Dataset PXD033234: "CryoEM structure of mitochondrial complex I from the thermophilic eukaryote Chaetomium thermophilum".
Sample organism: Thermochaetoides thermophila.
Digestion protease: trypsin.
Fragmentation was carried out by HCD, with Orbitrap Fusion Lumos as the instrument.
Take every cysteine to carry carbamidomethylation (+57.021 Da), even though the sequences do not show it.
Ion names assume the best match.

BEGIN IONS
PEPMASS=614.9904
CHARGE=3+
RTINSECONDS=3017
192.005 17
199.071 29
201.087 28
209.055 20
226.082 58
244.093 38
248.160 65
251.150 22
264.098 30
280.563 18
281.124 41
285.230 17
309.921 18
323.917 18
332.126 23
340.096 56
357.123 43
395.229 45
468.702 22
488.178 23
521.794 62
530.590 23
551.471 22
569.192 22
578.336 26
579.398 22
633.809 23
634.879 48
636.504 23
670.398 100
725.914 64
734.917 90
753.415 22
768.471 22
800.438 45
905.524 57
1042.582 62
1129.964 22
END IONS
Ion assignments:
| m/z | ion |
|---|---|
| 201.087 | internal EA |
| 226.082 | b2-H2O |
| 244.093 | b2 |
| 248.160 | y2 |
| 251.150 | internal IH |
| 332.126 | internal MEA |
| 357.123 | b3-H2O |
| 395.229 | y3 |
| 521.794 | y8 2+ |
| 578.336 | y9 2+ |
| 634.879 | y10 2+ |
| 670.398 | y11 2+ |
| 725.914 | y12-H2O 2+ |
| 734.917 | y12 2+ |
| 768.471 | y6 |
| 800.438 | y13 2+ |
| 905.524 | y7 |
| 1042.582 | y8 |
Assignment: ENMEALIHHFLLFTK
Chance of being right: 99%
Calculated mass: 1841.9498 Da
Mass error: -0.2 ppm
Explained intensity: 65%
Bond coverage: 10 of 14
Taxon: Chaetomium thermophilum
Neutral mass: 1841.949 Da
Order not shown by the fragments: E1-N2, F10-L12, T14-K15